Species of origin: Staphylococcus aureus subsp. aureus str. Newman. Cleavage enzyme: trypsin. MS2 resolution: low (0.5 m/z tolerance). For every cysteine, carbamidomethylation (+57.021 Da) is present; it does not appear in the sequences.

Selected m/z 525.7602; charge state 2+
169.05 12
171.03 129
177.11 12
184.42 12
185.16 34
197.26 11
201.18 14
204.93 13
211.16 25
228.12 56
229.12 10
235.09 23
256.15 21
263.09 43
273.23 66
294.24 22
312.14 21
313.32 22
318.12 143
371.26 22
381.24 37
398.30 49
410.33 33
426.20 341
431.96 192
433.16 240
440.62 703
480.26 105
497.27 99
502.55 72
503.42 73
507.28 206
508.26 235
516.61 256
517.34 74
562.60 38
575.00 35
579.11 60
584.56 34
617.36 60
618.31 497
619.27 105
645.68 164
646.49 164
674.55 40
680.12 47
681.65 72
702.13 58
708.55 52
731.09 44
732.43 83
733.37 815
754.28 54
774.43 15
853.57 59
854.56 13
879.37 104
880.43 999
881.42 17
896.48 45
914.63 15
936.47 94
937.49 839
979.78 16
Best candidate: LGFDWNYK[+8.0142] [very strong, 99%]
Mods: a heavy SILAC label on K8; Chemical formula: C45[13C]6H67N9[15N]2O13; Share of listed intensity explained: 59%; Bonds covered: 5 of 7; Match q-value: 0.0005; Taxon: Staphylococcus aureus
Assigned peaks:
618.31 → y4+
733.37 → y5+
880.43 → y6+
440.62 → y6++
937.49 → y7+
171.03 → b2+
433.16 → b4+
896.48 → b7+
879.37 → b7-NH3+
318.12 → b3+ or y2+
516.61 → p-H2O++
881.42 → y6+ M+1